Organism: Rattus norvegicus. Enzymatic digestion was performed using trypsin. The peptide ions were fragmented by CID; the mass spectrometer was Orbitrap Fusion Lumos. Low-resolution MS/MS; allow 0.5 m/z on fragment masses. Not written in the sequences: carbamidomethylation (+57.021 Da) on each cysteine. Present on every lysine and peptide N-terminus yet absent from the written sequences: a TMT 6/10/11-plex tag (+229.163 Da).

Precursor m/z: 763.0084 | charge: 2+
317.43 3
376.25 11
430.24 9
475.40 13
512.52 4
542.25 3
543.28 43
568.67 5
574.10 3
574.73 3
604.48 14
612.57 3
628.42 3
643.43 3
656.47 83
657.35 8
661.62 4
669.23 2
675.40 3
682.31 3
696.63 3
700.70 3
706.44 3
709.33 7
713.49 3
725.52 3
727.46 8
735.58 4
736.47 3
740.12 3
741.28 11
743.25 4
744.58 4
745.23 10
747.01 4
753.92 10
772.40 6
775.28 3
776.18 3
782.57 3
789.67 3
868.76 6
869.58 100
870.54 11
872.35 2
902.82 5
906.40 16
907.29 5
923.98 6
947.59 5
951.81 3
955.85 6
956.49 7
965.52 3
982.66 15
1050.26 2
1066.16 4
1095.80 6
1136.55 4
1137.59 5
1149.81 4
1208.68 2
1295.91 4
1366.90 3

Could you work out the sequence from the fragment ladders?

The neutral mass calculated from the precursor m/z 763.0084 and charge 2+ is 1524.002 Da.

y series (read from the C-terminus; start 19.018, water plus a proton):
y1 376.25: +357.23 = K(+229.16)
y2 475.40: +99.15 = V
y4 675.40: +200.00 = possibly A + E, or L/I + S, or T + V (order not shown)
y5 772.40: +97.00 = P
y6 869.58: +97.18 = P
y7 982.66: +113.08 = L/I
y8 1095.80: +113.14 = L/I
y9 1208.68: +112.88 = L/I
From the final y ion to the full peptide (MH+): 316.33 = S with the terminal +229.16

b series | from N-terminus | start H+ (1.007):
b2 430.24: +429.23 = possibly A + E, or L/I + S, or T + V, after taking off the terminal +229.16 (order not shown)
b3 543.28: +113.04 = L/I
b4 656.47: +113.19 = L/I
b(n) 951.81: +295.34 = a gap of unknown composition
b(n) 1149.81: +198.00 = possibly P + T, or V + V (order not shown)
Delta mass, final b ion to full peptide (MH+ minus water): 357.19 = K(+229.16)

Joining the ladders at b 951.81 and y 675.40: 101.19 = T
Joining the ladders at b 951.81 and y 475.40: 98.81 = V

The peptide SLLLPPTVVK is the match, with a theoretical mass of 1524.006 Da. The mass differences alone cannot distinguish L from I.

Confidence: 0.99
Peaks accounted for: {"376.25": "y1", "430.24": "b2", "475.40": "y2", "543.28": "b3", "628.42": "a4", "656.47": "b4", "657.35": "b4 13C", "675.40": "y4", "725.52": "a5", "735.58": "b5-18", "753.92": "prec-18(2+)", "772.40": "y5", "869.58": "y6", "870.54": "y6 13C", "951.81": "b7", "982.66": "y7", "1095.80": "y8", "1149.81": "b9", "1208.68": "y9"}